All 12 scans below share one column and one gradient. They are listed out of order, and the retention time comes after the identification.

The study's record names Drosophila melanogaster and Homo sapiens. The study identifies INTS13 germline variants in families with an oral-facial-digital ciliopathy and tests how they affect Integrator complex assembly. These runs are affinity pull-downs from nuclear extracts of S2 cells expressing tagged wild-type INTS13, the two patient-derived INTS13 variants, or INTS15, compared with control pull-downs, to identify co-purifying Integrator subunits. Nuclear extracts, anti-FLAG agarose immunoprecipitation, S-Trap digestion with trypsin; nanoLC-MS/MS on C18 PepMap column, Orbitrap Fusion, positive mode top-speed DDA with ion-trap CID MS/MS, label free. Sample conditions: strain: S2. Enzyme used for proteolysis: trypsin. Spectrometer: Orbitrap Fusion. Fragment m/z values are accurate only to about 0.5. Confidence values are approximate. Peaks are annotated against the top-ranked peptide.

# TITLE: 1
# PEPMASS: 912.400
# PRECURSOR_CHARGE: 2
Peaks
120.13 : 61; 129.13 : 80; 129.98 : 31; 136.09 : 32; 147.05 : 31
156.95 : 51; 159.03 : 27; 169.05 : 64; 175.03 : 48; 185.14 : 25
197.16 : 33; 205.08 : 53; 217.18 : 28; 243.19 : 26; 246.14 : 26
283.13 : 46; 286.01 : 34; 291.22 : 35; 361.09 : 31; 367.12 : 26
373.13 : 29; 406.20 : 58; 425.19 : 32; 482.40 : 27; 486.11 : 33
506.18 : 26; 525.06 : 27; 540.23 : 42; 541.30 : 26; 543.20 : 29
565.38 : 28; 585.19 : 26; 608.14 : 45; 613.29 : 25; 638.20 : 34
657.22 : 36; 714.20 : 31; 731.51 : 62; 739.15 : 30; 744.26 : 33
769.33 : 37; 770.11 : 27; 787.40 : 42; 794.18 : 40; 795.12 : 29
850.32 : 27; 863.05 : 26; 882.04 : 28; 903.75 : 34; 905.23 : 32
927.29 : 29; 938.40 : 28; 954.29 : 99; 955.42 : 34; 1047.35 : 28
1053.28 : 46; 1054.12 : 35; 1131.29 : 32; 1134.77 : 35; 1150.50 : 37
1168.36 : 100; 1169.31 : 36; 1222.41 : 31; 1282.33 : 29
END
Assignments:
147.05  y1
291.22  y3
406.20  y4
608.14  y6
794.18  y7
954.29  y8
1053.28  y9
1168.36  y10
585.19  y10++
739.15  y13++
543.20  b6
217.18  y2-NH3
525.06  b6-H2O
638.20  b7-H2O
205.08  a2
903.75  prec-H2O++
159.03  immonium W
955.42  y8 M+1
1054.12  y9 M+1
1169.31  y10 M+1
Leading candidate: TMGGPVLDVC[+57.0215]WSDDGSK
Confidence: very strong
Lower-ranked matches: none close
RT (min): 26.7

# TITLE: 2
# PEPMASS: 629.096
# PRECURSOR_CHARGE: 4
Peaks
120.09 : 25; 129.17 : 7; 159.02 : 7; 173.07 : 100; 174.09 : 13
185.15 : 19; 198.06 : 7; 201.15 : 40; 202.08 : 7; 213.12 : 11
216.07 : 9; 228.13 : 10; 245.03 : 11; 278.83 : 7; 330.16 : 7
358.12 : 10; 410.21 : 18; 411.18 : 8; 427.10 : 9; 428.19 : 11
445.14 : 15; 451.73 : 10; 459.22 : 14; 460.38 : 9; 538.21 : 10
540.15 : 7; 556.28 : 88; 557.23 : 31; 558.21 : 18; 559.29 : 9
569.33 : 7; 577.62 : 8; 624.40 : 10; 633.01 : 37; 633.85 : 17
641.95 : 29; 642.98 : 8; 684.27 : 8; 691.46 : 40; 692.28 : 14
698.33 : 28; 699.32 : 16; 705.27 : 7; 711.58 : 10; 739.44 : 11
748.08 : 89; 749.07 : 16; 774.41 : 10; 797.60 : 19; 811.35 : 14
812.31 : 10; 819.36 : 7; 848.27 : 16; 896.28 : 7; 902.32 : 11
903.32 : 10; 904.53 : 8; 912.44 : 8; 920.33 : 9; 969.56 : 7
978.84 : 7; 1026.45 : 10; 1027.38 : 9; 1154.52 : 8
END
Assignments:
459.22  y4
556.28  y5
278.83  y5++
698.33  y7
811.35  y8
912.44  y9
1026.45  y10
1154.52  y11
641.95  y12++
691.46  y13++
748.08  y14++
797.60  y15++
848.27  y16++
201.15  b2
330.16  b3
445.14  b4
705.27  b6
819.36  b7
920.33  b8
538.21  y5-H2O
633.01  y12-H2O++
969.56  y18-H2O++
427.10  b4-H2O
540.15  b5-H2O
902.32  b8-H2O
173.07  a2
120.09  immonium F
557.23  y5 M+1
699.32  y7 M+1
Leading candidate: SLEDIFNTVLVQQNTLAAPPSKK
Confidence: very strong
Lower-ranked matches: none close
RT (min): 32.8

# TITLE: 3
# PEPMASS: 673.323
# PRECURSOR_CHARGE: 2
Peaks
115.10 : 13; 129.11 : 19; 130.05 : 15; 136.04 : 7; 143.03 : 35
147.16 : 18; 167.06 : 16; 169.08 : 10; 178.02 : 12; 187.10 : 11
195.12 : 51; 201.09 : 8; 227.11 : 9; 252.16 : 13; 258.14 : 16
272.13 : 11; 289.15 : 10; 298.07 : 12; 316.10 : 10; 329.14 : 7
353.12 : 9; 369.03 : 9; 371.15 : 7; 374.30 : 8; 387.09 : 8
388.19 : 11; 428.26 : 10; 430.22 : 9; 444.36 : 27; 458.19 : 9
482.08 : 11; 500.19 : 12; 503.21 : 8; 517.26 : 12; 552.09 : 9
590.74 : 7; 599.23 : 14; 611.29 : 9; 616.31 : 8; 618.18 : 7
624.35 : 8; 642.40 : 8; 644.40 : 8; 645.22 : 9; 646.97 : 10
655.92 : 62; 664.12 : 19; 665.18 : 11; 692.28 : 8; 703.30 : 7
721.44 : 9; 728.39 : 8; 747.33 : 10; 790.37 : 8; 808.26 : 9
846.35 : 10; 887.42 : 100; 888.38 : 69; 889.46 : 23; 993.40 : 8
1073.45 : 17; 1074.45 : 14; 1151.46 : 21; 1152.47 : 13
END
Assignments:
147.16  y1
374.30  y3
503.21  y4
618.18  y5
747.33  y6
846.35  y7
993.40  y8
1151.46  y10
195.12  b2
252.16  b3
353.12  b4
500.19  b5
599.23  b6
728.39  b7
129.11  y1-H2O
167.06  a2
1152.47  y10 M+1
Leading candidate: GHGTFVEDENIK
Confidence: very strong
Lower-ranked matches: none close
RT (min): 13.4

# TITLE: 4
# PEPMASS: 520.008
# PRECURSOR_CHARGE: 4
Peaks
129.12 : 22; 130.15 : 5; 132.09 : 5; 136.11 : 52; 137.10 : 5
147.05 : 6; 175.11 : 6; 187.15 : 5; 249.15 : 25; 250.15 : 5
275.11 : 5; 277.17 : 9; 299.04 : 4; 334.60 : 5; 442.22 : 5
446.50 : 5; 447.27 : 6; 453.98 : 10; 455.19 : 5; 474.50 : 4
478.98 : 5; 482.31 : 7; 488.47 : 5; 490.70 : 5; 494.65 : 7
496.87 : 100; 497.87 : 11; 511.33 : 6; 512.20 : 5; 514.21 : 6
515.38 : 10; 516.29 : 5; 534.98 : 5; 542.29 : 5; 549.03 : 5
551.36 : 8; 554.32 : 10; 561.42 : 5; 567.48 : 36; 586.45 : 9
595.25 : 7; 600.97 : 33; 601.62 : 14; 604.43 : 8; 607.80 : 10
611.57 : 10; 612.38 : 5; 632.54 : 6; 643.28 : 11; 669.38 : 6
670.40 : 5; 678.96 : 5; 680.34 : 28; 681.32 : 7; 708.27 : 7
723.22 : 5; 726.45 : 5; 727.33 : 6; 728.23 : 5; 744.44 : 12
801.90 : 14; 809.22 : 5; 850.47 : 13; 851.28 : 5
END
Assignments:
175.11  y1
595.25  y4
723.22  y5
554.32  y8++
611.57  y9++
680.34  y10++
453.98  y10+++
744.44  y11++
801.90  y12++
850.47  y13++
567.48  y13+++
600.97  y14+++
277.17  b2
249.15  a2
496.87  y11+++ or y7++
136.11  immonium Y
Leading candidate: YLTPDKHDDIRQEQYR
Confidence: very strong
Lower-ranked matches: none close
RT (min): 12.6

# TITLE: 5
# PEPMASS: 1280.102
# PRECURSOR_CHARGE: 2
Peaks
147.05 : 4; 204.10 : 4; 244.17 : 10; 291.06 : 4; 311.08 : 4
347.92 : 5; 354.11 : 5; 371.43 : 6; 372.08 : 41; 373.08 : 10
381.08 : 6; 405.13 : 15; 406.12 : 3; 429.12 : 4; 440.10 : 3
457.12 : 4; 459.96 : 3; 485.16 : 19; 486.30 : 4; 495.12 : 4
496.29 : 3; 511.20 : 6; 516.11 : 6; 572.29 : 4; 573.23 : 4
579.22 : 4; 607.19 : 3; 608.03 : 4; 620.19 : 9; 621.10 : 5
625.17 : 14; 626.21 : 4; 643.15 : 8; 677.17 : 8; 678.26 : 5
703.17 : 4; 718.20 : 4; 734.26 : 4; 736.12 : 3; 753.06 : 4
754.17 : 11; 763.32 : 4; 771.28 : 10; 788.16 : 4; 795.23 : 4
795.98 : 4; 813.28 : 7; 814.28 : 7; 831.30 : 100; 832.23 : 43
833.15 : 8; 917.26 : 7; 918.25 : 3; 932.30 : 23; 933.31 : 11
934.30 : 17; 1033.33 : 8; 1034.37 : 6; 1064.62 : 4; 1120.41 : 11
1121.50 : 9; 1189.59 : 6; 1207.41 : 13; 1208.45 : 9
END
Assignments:
147.05  y1
204.10  y2
291.06  y3
405.13  y5
620.19  y7
677.17  y8
734.26  y9
831.30  y10
932.30  y11
1033.33  y12
1207.41  y14
244.17  b2
372.08  b3
485.16  b4
572.29  b5
643.15  b6
771.28  b7
934.30  b8
516.11  y6-NH3
814.28  y10-NH3
354.11  b3-H2O
625.17  b6-H2O
754.17  b7-NH3
917.26  b8-NH3
457.12  a4
1120.41  y13 or b10-H2O
373.08  b3 M+1
406.12  y5 M+1
486.30  b4 M+1
832.23  y10 M+1
918.25  b8-NH3 M+1
933.31  y11 M+1
1034.37  y12 M+1
1208.45  y14 M+1
Leading candidate: NEQLSAQYFGTLSSTTPGGSQGGSGK
Confidence: very strong
Lower-ranked matches: none close
RT (min): 24.1

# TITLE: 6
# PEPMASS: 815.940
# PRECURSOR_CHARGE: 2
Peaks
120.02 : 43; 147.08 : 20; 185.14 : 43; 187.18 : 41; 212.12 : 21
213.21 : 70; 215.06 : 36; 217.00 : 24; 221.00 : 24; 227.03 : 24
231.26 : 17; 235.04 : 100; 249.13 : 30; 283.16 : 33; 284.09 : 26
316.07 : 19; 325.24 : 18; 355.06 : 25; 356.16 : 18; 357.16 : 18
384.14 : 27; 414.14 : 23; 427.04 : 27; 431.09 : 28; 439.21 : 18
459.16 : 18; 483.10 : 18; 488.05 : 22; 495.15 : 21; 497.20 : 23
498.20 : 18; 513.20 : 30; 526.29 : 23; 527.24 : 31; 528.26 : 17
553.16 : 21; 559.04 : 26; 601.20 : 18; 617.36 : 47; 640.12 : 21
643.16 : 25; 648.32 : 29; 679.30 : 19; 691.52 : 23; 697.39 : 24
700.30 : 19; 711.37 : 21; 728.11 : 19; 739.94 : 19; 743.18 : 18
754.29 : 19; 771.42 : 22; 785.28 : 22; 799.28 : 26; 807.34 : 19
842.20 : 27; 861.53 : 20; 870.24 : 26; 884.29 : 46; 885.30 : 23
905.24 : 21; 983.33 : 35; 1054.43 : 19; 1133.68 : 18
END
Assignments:
235.04  y2
648.32  y6
213.21  b2
459.16  b4
700.30  b6
771.42  b7
884.29  b8
983.33  b9
1054.43  b10
217.00  y2-H2O
754.29  b7-NH3
185.14  a2
316.07  a3
431.09  y4-H2O or a4
885.30  b8 M+1
Leading candidate: VLMDQLALVAQTLTD
Confidence: very strong
Lower-ranked matches: none close
RT (min): 42.0

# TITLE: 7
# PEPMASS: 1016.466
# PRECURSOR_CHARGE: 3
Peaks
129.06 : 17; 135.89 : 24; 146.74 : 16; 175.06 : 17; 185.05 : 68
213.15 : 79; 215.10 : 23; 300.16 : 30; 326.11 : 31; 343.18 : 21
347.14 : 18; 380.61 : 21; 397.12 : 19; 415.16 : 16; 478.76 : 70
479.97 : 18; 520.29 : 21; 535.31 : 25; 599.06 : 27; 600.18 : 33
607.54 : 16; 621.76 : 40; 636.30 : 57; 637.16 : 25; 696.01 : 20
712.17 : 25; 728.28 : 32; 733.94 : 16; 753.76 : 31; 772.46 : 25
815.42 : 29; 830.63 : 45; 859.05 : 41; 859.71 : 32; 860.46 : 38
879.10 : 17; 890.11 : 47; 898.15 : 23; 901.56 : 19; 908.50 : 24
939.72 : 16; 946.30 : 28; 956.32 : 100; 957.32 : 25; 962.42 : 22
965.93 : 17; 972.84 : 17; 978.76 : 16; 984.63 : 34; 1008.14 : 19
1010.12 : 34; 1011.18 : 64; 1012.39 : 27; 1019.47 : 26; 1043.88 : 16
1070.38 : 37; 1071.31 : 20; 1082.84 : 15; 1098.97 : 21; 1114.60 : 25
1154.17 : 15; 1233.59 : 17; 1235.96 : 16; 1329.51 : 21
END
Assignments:
175.06  y1
599.06  y5
728.28  y6
859.05  y7
956.32  y8
478.76  y8++
1070.38  y9
1233.59  y10
753.76  y13++
859.71  y15++
978.76  y26+++
213.15  b2
326.11  b3
397.12  b4
712.17  b7
1329.51  b12
185.05  a2
300.16  y5++ or b6++
135.89  immonium Y
957.32  y8 M+1
1071.31  y9 M+1
Leading candidate: LVLATTLREDGC[+57.0215]PDSGEYNPMEHEGTR
Confidence: very strong
Lower-ranked matches: none close
RT (min): 22.1

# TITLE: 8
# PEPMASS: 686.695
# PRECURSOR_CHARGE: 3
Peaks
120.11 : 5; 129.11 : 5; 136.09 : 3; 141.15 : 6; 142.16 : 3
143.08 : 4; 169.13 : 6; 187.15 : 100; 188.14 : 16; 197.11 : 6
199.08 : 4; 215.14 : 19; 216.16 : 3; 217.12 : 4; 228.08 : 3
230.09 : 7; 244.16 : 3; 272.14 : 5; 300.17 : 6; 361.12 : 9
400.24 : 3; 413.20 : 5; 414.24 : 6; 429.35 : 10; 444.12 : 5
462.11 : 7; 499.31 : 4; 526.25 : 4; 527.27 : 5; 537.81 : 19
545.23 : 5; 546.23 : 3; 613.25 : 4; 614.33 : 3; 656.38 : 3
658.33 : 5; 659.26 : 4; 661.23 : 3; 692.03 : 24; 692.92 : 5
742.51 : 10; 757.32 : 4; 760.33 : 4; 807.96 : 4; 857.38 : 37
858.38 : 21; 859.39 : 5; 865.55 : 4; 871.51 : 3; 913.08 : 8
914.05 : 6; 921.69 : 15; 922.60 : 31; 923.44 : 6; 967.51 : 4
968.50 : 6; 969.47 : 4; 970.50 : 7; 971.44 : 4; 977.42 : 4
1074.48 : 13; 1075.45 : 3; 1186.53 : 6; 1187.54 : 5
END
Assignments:
244.16  y2
400.24  y3
499.31  y4
613.25  y5
760.33  y6
857.38  y7
970.50  y8
1186.53  y10
692.03  y12++
742.51  y13++
807.96  y14++
865.55  y15++
922.60  y16++
215.14  b2
444.12  b4
129.11  y1-H2O
197.11  b2-H2O
187.15  a2
429.35  y7++ or y11+++
120.11  immonium F
858.38  y7 M+1
971.44  y8 M+1
1187.54  y10 M+1
Leading candidate: TINDMTPVSELPFNVRPK
Confidence: very strong
Lower-ranked matches: none close
RT (min): 26.3

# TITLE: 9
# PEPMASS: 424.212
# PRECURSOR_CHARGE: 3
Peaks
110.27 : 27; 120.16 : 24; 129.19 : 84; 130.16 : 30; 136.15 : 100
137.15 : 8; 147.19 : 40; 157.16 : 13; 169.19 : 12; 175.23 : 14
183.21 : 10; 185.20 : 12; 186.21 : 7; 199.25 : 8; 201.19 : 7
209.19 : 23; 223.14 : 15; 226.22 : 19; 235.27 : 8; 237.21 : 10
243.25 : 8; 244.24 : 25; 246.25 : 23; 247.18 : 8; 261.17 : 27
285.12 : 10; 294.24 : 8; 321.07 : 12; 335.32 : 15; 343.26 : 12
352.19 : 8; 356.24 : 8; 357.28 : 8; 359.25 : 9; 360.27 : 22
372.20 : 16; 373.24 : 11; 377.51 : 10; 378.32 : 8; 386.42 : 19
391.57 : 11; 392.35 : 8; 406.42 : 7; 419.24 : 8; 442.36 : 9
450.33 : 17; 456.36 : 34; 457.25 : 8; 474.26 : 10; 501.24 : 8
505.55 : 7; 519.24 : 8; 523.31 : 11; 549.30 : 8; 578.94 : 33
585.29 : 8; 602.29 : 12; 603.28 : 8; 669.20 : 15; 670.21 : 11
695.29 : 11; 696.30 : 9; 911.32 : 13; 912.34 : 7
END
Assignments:
147.19  y1
261.17  y2
360.27  y3
523.31  y4
450.33  y7++
235.27  b2
372.20  b3
519.24  b4
456.36  b7++
129.19  y1-H2O
343.26  y3-NH3
501.24  b4-H2O
120.16  immonium F
136.15  immonium Y
Leading candidate: YAHFQTYVNK
Confidence: very strong
Lower-ranked matches: none close
RT (min): 13.8

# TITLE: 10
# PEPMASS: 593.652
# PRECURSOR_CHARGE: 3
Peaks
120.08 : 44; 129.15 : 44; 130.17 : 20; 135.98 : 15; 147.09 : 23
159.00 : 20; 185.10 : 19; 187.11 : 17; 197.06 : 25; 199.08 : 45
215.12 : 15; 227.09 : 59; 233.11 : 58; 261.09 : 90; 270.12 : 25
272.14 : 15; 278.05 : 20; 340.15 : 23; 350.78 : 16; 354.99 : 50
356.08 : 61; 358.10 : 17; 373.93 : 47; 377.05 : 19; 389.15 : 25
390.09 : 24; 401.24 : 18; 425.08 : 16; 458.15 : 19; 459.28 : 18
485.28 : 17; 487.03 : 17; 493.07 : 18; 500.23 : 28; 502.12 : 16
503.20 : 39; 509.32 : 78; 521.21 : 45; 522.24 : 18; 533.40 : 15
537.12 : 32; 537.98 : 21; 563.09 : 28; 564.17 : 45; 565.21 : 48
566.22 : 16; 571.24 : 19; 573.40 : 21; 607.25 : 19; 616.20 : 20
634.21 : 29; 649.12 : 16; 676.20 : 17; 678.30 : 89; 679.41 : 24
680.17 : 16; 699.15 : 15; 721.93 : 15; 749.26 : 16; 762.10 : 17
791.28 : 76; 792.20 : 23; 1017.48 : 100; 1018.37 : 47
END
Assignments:
147.09  y1
278.05  y2
377.05  y3
565.21  y5
678.30  y6
791.28  y7
1017.48  y9
509.32  y9++
573.40  y10++
521.21  b4
634.21  b5
356.08  b3-H2O
503.20  b4-H2O
616.20  b5-H2O
233.11  a2
120.08  immonium F
522.24  b4 M+1
566.22  y5 M+1
679.41  y6 M+1
792.20  y7 M+1
1018.37  y9 M+1
Leading candidate: EMIFLQPEILSTVMK
Confidence: very strong
Lower-ranked matches: none close
RT (min): 36.8

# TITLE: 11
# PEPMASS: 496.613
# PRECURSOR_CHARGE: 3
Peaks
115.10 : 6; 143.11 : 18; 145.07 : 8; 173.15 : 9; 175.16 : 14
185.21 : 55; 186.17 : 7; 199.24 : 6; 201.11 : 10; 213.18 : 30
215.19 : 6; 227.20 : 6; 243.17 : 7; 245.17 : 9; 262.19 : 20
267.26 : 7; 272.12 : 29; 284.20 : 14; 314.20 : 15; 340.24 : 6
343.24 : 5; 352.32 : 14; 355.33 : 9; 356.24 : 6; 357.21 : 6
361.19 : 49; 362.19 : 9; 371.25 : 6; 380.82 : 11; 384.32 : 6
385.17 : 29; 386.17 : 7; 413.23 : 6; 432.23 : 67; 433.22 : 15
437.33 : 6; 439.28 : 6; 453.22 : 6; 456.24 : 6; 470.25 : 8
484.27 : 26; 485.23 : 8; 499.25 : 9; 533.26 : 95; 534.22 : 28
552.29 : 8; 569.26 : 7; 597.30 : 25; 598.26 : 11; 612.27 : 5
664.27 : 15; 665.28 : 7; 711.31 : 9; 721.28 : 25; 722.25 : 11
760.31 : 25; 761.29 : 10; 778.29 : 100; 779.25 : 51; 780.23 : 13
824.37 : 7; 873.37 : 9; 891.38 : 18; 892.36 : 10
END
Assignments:
175.16  y1
262.19  y2
361.19  y3
432.23  y4
533.26  y5
664.27  y6
721.28  y7
778.29  y8
891.38  y9
213.18  b2
284.20  b3
355.33  b4
484.27  b5
597.30  b6
384.32  b8++
824.37  b9
343.24  y3-H2O
352.32  y7-H2O++
760.31  y8-H2O
380.82  y8-H2O++
437.33  y9-H2O++
185.21  a2
456.24  a5
362.19  y3 M+1
433.22  y4 M+1
485.23  b5 M+1
534.22  y5 M+1
598.26  b6 M+1
665.28  y6 M+1
722.25  y7 M+1
761.29  y8-H2O M+1
779.25  y8 M+1
892.36  y9 M+1
Leading candidate: VLAAELLGGMTAVSR
Confidence: very strong
Lower-ranked matches: none close
RT (min): 29.9

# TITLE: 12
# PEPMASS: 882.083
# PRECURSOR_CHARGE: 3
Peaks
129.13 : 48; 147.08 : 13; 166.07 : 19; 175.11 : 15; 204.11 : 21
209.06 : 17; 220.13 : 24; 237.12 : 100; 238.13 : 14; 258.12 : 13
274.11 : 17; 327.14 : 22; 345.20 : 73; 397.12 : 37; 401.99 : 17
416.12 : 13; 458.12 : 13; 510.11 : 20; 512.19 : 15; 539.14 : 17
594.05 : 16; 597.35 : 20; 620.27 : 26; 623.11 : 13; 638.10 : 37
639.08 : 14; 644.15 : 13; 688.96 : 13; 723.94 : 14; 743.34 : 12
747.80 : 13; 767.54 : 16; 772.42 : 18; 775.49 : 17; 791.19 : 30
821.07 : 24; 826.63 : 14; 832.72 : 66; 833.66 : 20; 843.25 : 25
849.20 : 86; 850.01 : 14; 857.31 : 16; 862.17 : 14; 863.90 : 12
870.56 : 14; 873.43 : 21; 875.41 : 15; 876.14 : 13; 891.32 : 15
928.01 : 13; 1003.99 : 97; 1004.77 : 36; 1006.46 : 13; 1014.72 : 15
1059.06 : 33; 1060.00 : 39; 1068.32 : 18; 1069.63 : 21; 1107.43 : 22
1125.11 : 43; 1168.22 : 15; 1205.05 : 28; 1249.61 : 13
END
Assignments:
147.08  y1
345.20  y3
416.12  y4
791.19  y8
875.41  y17++
1003.99  y19++
1068.32  y20++
849.20  y23+++
237.12  b2
397.12  b3
510.11  b4
638.10  b5
1168.22  b10
1014.72  b18++
767.54  b21+++
129.13  y1-H2O
327.14  y3-H2O
1059.06  y20-H2O++
620.27  b5-H2O
209.06  a2
1249.61  y12 or b23++
639.08  b5 M+1
Leading candidate: VHC[+57.0215]IQPC[+57.0215]ADSVKDETISSNSAPTK
Confidence: very strong
Lower-ranked matches: none close
RT (min): 15.1